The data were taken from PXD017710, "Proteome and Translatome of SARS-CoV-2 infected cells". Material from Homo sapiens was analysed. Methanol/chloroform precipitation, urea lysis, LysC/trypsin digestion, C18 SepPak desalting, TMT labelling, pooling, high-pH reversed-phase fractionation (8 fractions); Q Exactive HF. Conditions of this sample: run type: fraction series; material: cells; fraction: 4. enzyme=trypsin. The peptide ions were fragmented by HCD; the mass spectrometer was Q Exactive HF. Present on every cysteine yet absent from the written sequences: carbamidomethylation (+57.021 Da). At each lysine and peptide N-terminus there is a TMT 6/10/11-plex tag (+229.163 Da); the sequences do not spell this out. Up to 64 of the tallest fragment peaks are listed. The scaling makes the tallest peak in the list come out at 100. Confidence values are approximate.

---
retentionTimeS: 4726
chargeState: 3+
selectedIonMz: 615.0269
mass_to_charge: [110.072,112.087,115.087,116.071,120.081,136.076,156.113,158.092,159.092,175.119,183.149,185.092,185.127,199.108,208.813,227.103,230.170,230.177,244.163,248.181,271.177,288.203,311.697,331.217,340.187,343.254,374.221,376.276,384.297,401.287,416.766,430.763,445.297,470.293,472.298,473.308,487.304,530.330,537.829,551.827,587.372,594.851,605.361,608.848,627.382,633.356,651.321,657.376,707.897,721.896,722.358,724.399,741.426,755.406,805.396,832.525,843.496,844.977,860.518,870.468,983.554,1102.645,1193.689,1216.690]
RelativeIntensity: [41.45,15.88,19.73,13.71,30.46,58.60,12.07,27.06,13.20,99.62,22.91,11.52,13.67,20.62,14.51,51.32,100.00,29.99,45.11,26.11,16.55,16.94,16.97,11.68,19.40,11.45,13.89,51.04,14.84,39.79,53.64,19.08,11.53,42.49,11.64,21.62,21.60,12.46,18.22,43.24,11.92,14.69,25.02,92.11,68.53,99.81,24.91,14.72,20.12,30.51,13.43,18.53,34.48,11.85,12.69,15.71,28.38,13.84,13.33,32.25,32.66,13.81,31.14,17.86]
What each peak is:
175.119 y1
288.203 y2
401.287 y3
530.330 y4
627.382 y5
741.426 y6
870.468 y7
983.554 y8
1193.689 y10
331.217 b1
244.163 b2(2+)
374.221 b4(2+)
860.518 b5
430.763 b5(2+)
487.304 b6(2+)
1102.645 b7
551.827 b7(2+)
1216.690 b8
608.848 b8(2+)
657.376 b9(2+)
721.896 b10(2+)
158.092 y1-NH3
271.177 y2-NH3
724.399 y6-NH3
470.293 b2-NH3
633.356 b3-NH3
843.496 b5-NH3
832.525 a5
199.108 internal PE-CO
227.103 internal PE
340.187 internal PEI
112.087 imm R-NH3
136.076 imm Y
230.170 intact tag
Candidate: TRYPILENPEILR - very strong, 99%
PTMs: only the fixed ones | Share of listed intensity explained: 67% | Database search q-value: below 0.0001